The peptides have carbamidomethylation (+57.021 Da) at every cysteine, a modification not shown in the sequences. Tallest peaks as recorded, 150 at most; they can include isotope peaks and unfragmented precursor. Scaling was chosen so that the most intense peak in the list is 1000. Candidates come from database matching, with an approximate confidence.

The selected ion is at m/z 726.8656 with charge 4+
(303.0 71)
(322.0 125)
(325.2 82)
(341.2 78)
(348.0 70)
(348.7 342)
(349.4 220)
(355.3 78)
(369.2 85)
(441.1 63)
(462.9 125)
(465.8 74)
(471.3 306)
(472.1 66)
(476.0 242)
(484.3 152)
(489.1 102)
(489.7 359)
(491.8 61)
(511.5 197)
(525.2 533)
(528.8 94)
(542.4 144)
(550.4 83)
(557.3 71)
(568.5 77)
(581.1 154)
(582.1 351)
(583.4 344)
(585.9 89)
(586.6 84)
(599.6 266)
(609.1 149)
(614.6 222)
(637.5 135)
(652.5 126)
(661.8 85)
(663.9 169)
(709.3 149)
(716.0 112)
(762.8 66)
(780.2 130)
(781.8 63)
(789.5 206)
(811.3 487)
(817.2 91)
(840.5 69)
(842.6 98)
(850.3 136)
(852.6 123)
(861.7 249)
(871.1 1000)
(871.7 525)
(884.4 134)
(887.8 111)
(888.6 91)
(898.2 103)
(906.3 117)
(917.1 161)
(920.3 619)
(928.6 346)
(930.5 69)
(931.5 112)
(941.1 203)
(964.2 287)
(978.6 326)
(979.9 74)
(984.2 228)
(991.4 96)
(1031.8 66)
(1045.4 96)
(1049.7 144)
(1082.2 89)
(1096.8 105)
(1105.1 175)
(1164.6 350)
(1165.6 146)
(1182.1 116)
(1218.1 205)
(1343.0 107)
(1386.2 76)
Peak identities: y4 at 471.3 | y5 at 542.4 | y6 at 599.6 | y7^2+ at 348.7 | y8 at 811.3 | y9^2+ at 462.9 | y17^2+ at 871.1 | y18^2+ at 928.6 | y19^2+ at 964.2 | b5 at 582.1 | b9 at 978.6 | b10 at 1049.7 | b11 at 1164.6 | b19^2+ at 991.4 | b23^2+ at 1182.1 | b24^2+ at 1218.1 | b5-H3PO4 at 484.3 | b10-H2O at 1031.8 | y4 isotope at 472.1 | b11 isotope at 1165.6
Interpretation: S[+79.9663]PVFASPLVADPVSFSALDLDPGAPQVK
Confidence: toss-up
Other possibilities: SPVFAS[+79.9663]PLVADPVSFSALDLDPGAPQVK, toss-up
Observed mass: 2903.433 Da

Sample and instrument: The study asks which phosphorylation events depend on the kinase TAR1 in Chlamydomonas reinhardtii under photoautotrophic nitrogen-deficient conditions with air containing 5% CO2. Wild type, the tar1-1 mutant and a third line (C1, probably a complemented line) were sampled at 0, 0.5 and 6 h, with four replicates each, for phosphoproteomics. Experimental condition: organism: Chlamydomonas reinhardtii; material: cells; medium: photoautotrophic, nitrogen-deficient, air with 5% CO2. Protease for the digest: trypsin. Instrument: LTQ Orbitrap. Expect fragment mass errors of up to 0.5 m/z.